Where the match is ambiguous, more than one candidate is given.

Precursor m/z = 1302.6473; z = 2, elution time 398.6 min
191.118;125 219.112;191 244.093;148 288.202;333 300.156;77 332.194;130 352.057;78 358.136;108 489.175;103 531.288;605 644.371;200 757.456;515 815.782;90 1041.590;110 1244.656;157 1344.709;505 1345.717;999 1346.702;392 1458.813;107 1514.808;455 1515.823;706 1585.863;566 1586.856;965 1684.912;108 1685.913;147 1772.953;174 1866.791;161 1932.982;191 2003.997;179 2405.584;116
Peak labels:
- y2, 288.202
- int. NEN, 358.136
- int. NENM, 489.175
- y4, 531.288
- y5, 644.371
- y6, 757.456
- y9, 1041.590
- y12, 1344.709
- y14, 1514.808
- y14 M+1, 1515.823
- y15, 1585.863
- y15 M+1, 1586.856
- y16, 1684.912
- y16 M+1, 1685.913
Putative peptide: INENMAC(cam)SVAGITSDANVLINELR
Est. probability: 0.90
Other candidates: nothing close
Theoretical neutral mass: 2603.2683 Da
Precursor mass error: +4.5 ppm
Intensity explained: 62%
Backbone bonds with an ion: 9 of 23
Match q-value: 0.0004
Protein match: Proteasome subunit alpha type (TRIADDRAFT_50866, B3S7Z4)
Residues: 68-91
Residues the ladder does not order: I1-S8, G11-I12, T13-D15, A16-V18, N21-E22, L23-R24

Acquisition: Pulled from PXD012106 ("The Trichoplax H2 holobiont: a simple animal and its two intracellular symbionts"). In terms of species, the sample is from Trichoplax sp. H2. For digestion, trypsin was used. Instrument: Q Exactive; fragmentation: HCD.